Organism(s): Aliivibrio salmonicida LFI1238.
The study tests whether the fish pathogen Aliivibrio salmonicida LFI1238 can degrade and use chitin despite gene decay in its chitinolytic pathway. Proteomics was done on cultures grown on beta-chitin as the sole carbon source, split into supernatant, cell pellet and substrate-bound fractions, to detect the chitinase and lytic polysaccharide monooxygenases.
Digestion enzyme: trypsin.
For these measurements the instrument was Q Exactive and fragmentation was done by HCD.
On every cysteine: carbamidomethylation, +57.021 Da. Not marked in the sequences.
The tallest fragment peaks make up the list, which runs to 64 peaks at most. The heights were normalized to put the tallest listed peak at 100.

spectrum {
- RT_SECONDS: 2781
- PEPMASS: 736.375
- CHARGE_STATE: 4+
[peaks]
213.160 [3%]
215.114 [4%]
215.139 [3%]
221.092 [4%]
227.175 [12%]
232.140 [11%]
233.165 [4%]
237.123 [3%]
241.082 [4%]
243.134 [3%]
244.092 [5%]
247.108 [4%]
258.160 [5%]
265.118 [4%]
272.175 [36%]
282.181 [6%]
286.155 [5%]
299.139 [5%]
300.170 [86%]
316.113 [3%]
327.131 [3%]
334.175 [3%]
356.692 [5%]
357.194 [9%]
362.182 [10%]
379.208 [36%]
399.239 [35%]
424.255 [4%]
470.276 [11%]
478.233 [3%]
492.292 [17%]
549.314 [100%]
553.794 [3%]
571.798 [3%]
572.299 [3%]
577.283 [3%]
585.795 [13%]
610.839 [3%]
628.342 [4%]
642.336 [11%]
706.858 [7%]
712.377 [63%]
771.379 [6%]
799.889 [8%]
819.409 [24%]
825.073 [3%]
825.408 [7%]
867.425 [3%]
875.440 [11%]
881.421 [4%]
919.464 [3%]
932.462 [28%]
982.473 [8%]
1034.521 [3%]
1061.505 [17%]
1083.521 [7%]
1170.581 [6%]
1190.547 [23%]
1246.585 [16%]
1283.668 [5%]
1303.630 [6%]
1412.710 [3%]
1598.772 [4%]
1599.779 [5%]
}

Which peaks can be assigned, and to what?
232.140: y2 +GR; 379.208: y3 +F; 492.292: y4 +I; 549.314: y5 +G; 712.377: y6 +Y; 356.692: y6(2+); 875.440: y7 +Y; 932.462: y8 +G; 1061.505: y9 +E; 1190.547: y10 +E; 1303.630: y11 +I; 825.073: y21(3+); 300.170: b2 +LW; 399.239: b3 +V; 470.276: b4 +A; 1034.521: b18(2+); 215.114: y2-17; 362.182: y3-17; 272.175: a2; 215.139: internal IE-28; 221.092: internal GY; 243.134: internal IE; 244.092: internal DQ; 258.160: internal WV-28; 286.155: internal WV; 299.139: internal YY-28; 316.113: internal EEG; 327.131: internal YY; 334.175: internal YGI; 357.194: internal WVA; 424.255: internal PPTK; 825.408: y21(3+) M+1

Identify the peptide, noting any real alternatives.
LWVAPPTKM(ox)DKDQLIEEGYYGIFGR, secure, 99%
Apparently also in the isolation window: LIYTYPLMMAEK, charge 2, m/z 736.88; its peaks: 227.175: b2; 478.233: y4; 819.409: y7; 982.473: y8; 1083.521: y9; 1246.585: y10